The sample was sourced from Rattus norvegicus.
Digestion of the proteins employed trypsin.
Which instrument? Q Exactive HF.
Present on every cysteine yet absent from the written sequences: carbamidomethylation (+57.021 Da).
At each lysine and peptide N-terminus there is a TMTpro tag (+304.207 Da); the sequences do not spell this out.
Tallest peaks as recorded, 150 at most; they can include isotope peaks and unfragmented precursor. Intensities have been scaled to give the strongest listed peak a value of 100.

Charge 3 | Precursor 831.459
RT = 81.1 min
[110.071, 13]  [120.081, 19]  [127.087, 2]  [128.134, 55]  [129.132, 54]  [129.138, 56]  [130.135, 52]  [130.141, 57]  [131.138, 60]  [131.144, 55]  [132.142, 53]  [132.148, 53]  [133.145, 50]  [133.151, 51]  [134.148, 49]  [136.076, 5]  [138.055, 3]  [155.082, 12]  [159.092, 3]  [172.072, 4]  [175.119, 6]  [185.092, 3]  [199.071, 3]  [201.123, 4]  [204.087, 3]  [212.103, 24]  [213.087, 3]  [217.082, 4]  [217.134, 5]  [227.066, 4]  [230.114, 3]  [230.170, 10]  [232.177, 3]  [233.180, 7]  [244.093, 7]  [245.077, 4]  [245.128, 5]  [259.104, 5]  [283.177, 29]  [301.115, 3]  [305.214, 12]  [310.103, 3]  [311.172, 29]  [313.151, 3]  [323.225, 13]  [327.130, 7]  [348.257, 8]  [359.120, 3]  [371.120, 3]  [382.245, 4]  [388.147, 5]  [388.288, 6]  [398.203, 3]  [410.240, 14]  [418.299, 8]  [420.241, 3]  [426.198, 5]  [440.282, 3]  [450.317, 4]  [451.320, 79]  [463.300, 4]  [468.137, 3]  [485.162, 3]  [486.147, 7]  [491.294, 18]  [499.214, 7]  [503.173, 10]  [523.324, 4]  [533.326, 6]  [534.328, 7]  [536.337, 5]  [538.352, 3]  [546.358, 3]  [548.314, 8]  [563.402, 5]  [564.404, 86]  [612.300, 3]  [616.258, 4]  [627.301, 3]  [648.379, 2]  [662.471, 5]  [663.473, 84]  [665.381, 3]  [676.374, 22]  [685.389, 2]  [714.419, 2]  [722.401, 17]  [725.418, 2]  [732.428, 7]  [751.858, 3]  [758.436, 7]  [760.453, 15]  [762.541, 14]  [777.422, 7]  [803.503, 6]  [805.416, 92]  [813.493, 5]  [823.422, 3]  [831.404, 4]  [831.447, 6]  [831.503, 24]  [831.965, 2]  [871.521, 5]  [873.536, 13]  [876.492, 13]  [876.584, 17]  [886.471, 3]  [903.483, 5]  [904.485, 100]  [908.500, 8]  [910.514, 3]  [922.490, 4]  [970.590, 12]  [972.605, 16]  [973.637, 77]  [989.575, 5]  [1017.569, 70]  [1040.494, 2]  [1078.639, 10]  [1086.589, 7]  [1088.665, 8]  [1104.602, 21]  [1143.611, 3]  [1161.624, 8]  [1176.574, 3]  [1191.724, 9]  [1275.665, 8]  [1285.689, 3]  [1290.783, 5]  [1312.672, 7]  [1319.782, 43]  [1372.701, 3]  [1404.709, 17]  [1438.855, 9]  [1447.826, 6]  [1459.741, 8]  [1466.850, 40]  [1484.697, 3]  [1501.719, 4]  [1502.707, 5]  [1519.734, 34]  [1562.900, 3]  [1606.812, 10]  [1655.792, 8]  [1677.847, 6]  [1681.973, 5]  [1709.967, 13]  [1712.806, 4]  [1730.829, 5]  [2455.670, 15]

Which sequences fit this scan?
WGQEVISGNEDPGGVVLK
Assignment confidence: 99%

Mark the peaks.
y1 451.320
y2 564.404
y3 663.473
y4 762.541
y6 876.584
y7 973.637
y8 1088.665
b1 491.294
b2 548.314
b3 676.374
b4 805.416
b5 904.485
b6 1017.569
b7 1104.602
b8 1161.624
b9 1275.665
b10 1404.709
b11 1519.734
b14 1730.829
b5-H2O 886.471
b7-H2O 1086.589
b8-H2O 1143.611
b11-H2O 1501.719
b11-NH3 1502.707
b13-H2O 1655.792
b14-H2O 1712.806
a1 463.300
a3 648.379
a4 777.422
a5 876.492
a6 989.575
internal-PG-CO 127.087
internal-PG 155.082
internal-GN 172.072
internal-DP-CO 185.092
internal-IS 201.123
internal-PGG 212.103
internal-DP 213.087
internal-ED-CO 217.082
internal-ED-H2O 227.066
internal-NE 244.093
internal-ED 245.077
internal-SGN 259.104
internal-GNE 301.115
internal-PGGV 311.172
internal-DPGG 327.130
internal-NED 359.120
internal-SGNE 388.147
internal-PGGVV 410.240
internal-PGGVVL 523.324
immonium W 159.092
whole tag 305.214
reporter ion 128.134
reporter ion 129.132
reporter ion 129.138
reporter ion 130.135
reporter ion 130.141
reporter ion 131.138
reporter ion 131.144
reporter ion 132.142
reporter ion 132.148
reporter ion 133.145
reporter ion 133.151
reporter ion 134.148

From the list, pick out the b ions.
b1, b2, b3, b4, b5, b6, b7, b8, b9, b10, b11 and b14.

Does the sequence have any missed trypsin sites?
Missed cleavages: none.

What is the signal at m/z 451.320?
m/z 451.320 is y1: the last residue (K), charge 1+.

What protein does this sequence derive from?
Epithelial discoidin domain-containing receptor 1 (Ddr1, Q63474), residues 137 to 154.